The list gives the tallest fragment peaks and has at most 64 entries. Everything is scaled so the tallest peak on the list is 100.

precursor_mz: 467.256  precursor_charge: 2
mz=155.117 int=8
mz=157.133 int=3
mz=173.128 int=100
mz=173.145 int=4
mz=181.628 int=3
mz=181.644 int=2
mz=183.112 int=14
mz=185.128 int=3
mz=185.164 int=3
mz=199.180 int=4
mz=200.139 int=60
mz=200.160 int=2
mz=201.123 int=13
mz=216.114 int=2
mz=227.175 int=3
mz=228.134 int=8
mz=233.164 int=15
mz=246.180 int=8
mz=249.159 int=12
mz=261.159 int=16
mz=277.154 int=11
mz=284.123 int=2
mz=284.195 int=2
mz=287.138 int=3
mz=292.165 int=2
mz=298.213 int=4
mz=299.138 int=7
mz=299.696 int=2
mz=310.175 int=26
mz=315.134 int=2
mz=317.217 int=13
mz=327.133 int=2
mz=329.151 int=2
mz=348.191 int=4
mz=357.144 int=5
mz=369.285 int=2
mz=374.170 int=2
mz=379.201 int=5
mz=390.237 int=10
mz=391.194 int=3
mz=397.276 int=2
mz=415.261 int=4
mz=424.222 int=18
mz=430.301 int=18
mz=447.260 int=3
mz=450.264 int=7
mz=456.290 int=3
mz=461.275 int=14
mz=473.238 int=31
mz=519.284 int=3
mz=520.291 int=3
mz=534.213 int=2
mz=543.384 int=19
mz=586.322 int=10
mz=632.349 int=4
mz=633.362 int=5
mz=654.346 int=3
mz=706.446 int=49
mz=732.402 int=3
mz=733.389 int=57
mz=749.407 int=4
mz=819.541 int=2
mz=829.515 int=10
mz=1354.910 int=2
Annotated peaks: y2 +YK (310.18), y3 +Y (473.24), y4 +I (586.32), y5 +F (733.39), b2 +SI (201.12), b3 +F (348.19), b4 +I (461.28), y2-H2O (292.17), b2-H2O (183.11), a2 (173.13), IF-CO internal (233.16), IY-CO internal (249.16), IF internal (261.16), IY internal (277.15), YY-CO internal (299.14), YY internal (327.13), FIY internal (424.22)
Assignment: SIFIYYK
Confidence in the match: 98%
Runners-up: n/a
Mods: none | Chemical formula: C48H68N8O11 | Monoisotopic mass: 932.5008 Da | Cleavages seen: 4 of 6 | Source protein: Phospholipid-transporting ATPase accessory subunit CDC50 (CDC50, P25656) | Protein positions: 136-142 | Protein's organism: Saccharomyces cerevisiae | Measured neutral mass: 932.497 Da | Residues whose order the peaks leave open: S1-I2, Y6-K7

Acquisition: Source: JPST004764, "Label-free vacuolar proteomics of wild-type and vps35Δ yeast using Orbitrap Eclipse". The specimen is from Saccharomyces cerevisiae. Experimental condition: strain: BY4741; material: isolated vacuoles; genotype: vps35 deletion; time: stationary phase. Proteins were cut into peptides with trypsin. MS/MS on Orbitrap Eclipse, fragmentation by HCD.